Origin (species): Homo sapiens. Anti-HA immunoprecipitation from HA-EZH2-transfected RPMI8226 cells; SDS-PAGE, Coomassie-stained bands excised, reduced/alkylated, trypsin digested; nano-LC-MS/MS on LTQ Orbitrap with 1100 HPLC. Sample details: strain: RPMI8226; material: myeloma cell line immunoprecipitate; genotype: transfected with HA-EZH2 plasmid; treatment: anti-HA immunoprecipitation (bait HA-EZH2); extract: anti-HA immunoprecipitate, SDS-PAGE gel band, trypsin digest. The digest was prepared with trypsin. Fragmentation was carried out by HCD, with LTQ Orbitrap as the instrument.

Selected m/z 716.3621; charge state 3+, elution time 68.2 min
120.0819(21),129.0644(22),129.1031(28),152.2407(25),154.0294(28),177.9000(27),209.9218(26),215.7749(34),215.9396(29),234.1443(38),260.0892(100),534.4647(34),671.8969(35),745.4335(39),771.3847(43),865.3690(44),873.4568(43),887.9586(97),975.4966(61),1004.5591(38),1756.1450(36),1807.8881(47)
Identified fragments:
mz,ion
745.4335,y6
1004.5591,y9
671.8969,y12 2+
887.9586,y16 2+
260.0892,b3
Best match: SGDLGDMEPLKGTTPLM[+15.9949]QKI - 90%
PTMs: oxidation on M17; Theoretical neutral mass: 2146.0650 Da; Mass error: -0.2 ppm; Intensity explained: 35%; Bonds covered: 5 of 19; Observed mass: 2146.064 Da; Residues the ladder does not order: S1-D3, G5-E8, P9-K11, G12-T14, P15-I20